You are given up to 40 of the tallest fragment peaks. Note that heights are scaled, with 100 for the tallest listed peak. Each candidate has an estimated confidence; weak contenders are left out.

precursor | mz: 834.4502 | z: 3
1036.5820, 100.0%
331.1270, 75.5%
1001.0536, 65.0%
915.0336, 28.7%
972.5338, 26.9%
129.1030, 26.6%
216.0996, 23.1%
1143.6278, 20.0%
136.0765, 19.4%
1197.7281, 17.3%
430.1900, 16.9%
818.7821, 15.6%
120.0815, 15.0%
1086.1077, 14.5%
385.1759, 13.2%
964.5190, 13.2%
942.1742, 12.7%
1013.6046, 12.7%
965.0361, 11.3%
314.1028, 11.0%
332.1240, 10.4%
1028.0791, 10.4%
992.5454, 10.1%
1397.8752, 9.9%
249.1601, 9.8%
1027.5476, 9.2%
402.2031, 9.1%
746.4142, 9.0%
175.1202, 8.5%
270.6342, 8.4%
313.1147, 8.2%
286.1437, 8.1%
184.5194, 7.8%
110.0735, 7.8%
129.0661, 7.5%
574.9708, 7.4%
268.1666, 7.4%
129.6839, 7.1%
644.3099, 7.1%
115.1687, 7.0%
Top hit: TNDVAGDGTTTATVLAQAIVREGLK
Match confidence: very likely
PTMs: none; Chemical formula: C105H181N31O39; Calculated mass: 2500.3133 Da; Error: +6.2 ppm; Bond coverage: 9 of 24; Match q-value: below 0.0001; Precursor neutral mass: 2500.329 Da; Order taken from the database: T1-N2, G8-A12, T13-V14, L15-A16, Q17-K25
Annotated peaks: y21++ = 1036.5820, b3 = 331.1270, y20++ = 1001.0536, y18++ = 915.0336, y19++ = 972.5338, y1-H2O = 129.1030, b2 = 216.0996, y23++ = 1143.6278, y11 = 1197.7281, b4 = 430.1900, y22++ = 1086.1077, y9 = 1013.6046, b3-NH3 = 314.1028, y20-NH3++ = 992.5454, y13 = 1397.8752, y21-H2O++ = 1027.5476, a4 = 402.2031, b3-H2O = 313.1147, internal-AG = 129.0661

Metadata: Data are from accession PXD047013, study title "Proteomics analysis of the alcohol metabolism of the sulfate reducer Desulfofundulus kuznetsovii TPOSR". Species sampled: Desulfofundulus sp. TPOSR. Sample conditions: strain: TPOSR (DSM 110707); genome: GCF_011393055.1; material: cells; treatment: lactate (20 mM) as electron donor; time: mid-exponential phase. Proteolytic enzyme: trypsin. MS2 spectra: HCD, acquired on Orbitrap Exploris 480.